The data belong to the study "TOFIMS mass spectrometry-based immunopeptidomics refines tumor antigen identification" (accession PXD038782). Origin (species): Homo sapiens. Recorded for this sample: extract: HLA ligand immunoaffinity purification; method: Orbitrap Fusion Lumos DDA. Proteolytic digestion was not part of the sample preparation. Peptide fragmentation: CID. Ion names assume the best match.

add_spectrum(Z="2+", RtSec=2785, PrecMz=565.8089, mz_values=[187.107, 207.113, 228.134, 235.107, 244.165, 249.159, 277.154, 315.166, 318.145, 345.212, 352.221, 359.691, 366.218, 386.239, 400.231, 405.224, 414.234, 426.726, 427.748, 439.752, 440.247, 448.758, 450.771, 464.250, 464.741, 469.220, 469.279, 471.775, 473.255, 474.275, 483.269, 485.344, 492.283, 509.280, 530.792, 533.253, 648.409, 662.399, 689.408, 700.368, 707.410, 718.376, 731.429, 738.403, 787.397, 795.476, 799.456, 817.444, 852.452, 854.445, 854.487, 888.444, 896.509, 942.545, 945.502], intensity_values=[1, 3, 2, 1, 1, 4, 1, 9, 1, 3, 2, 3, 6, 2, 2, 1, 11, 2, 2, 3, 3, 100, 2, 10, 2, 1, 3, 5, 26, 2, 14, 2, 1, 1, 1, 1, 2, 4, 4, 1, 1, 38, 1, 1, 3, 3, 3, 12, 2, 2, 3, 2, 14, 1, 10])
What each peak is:
y5: 662.399
y6 +H: 799.456
y6++: 400.231
y7 +P: 896.509
y7++: 448.758
b2 +AY: 235.107
b4 +PH: 469.220
b6 +RL: 738.403
b7 +N: 852.452
b7++: 426.726
b8++ +L: 483.269
y7-NH3++: 440.247
a2: 207.113
int. LN: 228.134
int. PHRLNL: 731.429
Leading candidate: AYPHRLNLF - 99%
Molecular formula: C54H79N15O12
Explained intensity: 44%
Cleavages seen: 6 of 8
Protein match: Regulation of nuclear pre-mRNA domain-containing protein 2 (RPRD2, Q5VT52)
Organism: Homo sapiens
Residues the ladder does not order: A1-Y2, R5-L6
Probably co-isolated: STFFYPKLK, charge 2, m/z 565.82; its peaks: y4 485.344, y5 648.409, y6 795.476, y7 942.545